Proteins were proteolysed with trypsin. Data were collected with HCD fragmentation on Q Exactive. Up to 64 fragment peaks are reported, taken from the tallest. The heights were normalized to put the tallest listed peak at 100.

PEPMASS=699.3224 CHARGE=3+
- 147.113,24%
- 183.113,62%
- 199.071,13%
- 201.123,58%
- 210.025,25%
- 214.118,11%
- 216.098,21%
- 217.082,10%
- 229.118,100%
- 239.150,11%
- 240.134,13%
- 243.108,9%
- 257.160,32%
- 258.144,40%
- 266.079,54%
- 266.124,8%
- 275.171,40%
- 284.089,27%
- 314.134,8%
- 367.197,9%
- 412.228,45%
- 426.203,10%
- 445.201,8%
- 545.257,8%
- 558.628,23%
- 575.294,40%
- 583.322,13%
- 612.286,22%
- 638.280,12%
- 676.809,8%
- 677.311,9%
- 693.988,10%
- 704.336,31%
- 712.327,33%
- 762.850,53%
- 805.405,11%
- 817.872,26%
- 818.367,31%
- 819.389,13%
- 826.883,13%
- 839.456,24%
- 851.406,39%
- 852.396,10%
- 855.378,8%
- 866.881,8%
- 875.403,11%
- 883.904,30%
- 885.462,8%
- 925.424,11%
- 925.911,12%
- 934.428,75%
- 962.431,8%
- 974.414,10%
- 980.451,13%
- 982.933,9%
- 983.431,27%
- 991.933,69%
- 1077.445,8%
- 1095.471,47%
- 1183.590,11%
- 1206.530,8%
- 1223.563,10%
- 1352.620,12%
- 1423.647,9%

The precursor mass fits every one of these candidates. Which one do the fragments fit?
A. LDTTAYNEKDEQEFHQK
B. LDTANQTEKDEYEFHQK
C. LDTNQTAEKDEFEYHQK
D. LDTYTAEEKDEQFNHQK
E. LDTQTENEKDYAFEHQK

Answer: C
Match counts for b and y ions: 7 for A, 15 for B, 21 for C, 9 for D and 7 for E.

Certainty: 99%
Labelled peaks: b2 at 229.118; y15^2 at 934.428; y16^2 at 991.933; a2 at 201.123; y12^2 at 762.850; y8 at 1095.471; y3 at 412.228; y4 at 575.294; y2-NH3 at 258.144; y2 at 275.171; y6 at 851.406; y11^2 at 712.327; y2-H2O at 257.160; y13-NH3^2 at 818.367; y5 at 704.336; y14^2 at 883.904; y16-NH3^2 at 983.431; y13-H2O^2 at 817.872; y1 at 147.113; y9^2 at 612.286; int. TN at 216.098; y13^2 at 826.883; y7 at 980.451; int. DT-H2O at 199.071; y10 at 1352.620; y15-NH3^2 at 925.911; y15-H2O^2 at 925.424; y6^2 at 426.203; y9 at 1223.563; int. DT at 217.082; int. NQ at 243.108; y16-H2O^2 at 982.933; y10^2 13C at 677.311; y11 at 1423.647; b8-H2O at 855.378; int. HQ at 266.124; y9-NH3 at 1206.530; int. TNQT at 445.201; y10^2 at 676.809; y7-H2O at 962.431